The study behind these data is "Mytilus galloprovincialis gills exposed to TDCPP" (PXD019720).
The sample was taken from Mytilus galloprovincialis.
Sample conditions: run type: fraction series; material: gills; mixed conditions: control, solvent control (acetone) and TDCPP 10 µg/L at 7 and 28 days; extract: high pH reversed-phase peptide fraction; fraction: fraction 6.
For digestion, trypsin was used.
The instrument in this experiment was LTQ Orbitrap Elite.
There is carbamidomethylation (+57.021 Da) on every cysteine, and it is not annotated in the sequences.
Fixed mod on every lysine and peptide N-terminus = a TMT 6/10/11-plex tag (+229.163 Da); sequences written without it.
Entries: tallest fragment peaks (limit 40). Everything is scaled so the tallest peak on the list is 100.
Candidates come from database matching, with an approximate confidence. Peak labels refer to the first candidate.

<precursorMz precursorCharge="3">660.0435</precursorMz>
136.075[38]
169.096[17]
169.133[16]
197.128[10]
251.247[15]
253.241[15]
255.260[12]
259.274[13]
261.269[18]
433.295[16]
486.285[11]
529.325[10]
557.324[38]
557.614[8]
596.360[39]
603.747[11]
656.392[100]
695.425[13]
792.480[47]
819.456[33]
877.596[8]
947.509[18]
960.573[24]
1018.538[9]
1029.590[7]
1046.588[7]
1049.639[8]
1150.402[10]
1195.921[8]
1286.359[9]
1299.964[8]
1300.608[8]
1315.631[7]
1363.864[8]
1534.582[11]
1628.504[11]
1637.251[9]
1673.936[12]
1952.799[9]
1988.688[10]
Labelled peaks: Y immonium at 136.075, int(AP) at 169.096, int(PV-CO) at 169.133, int(PV) at 197.128, y2 at 433.295, b4 at 486.285, a5 at 529.325, b5 at 557.324, y3 at 596.360, b6 at 656.392, y4 at 695.425, y5 at 792.480, b7 at 819.456, b8 at 947.509, y7 at 960.573, b9 at 1018.538
Putative IDs:
* GAAGAVYQAPAPVYGK (confidence 0.99)
PTMs: only the fixed ones | Chemical formula: C86[13C]8H146N20[15N]2O24 | Error: -0.1 ppm | Explained intensity: 64% | Neutral mass: 1977.109 Da | Residues the ladder does not order: G1-G4, P10-A11, G15-K16